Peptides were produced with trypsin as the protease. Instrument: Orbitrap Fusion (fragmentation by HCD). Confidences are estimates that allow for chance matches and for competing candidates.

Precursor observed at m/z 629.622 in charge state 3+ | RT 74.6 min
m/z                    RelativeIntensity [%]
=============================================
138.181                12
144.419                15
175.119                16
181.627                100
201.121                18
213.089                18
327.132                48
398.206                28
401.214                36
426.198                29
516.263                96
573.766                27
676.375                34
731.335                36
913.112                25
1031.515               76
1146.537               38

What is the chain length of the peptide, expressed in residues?
Residue count: 15.

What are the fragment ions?
y1 at 175.119, b2 at 213.089, b3 at 327.132, a4 at 398.206, y3 at 401.214, b4 at 426.198, y8^2+ at 516.263, y9^2+ at 573.766, y5 at 676.375, y11^2+ at 731.335, y8 at 1031.515, y9 at 1146.537

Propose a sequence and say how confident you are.
1. DPNVWEDPEEFKPER (prob. 99%)

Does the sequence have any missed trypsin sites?
No missed cleavages.